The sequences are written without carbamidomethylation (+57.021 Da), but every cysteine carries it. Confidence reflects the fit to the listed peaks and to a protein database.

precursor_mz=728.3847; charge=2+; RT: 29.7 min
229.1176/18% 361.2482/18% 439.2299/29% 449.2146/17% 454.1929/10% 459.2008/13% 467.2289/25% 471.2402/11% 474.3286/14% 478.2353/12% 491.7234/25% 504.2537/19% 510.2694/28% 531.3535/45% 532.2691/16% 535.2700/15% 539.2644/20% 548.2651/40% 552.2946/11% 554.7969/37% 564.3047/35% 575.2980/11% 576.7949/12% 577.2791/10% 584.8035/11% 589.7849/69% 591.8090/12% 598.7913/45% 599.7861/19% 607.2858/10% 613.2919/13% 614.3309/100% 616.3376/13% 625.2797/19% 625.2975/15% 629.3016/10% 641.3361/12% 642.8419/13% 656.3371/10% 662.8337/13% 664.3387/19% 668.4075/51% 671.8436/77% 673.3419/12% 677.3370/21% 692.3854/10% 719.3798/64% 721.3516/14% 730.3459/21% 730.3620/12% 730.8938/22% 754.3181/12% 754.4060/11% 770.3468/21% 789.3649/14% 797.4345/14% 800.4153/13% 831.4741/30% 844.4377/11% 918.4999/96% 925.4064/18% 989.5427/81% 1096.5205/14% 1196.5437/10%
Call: IDTHASYHGLTLK
Estimated confidence: almost certain
Modified residues: none | Precursor error: +2.1 ppm | Cleavages seen: 10 of 12 | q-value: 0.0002 | Observed mass: 1454.755 Da
Labelled peaks: 229.1176: b2; 361.2482: y3; 439.2299: a4; 449.2146: b4-H2O; 459.2008: int(HASY); 467.2289: b4; 474.3286: y4; 491.7234: b9++; 531.3535: y5; 539.2644: b10-H2O++; 548.2651: b10++; 554.7969: y10-H2O++; 589.7849: b11-H2O++; 598.7913: b11++; 607.2858: b6-H2O; 614.3309: y11++; 625.2975: b6; 662.8337: y12-H2O++; 668.4075: y6; 671.8436: y12++; 719.3798: precursor-H2O++; 770.3468: b7-H2O; 831.4741: y7; 918.4999: y8; 925.4064: b8; 989.5427: y9

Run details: Sample organism: Adineta vaga. Sample details: material: whole animal soluble protein extract. Proteolysis was carried out with trypsin. The mass spectrometer was timsTOF Pro.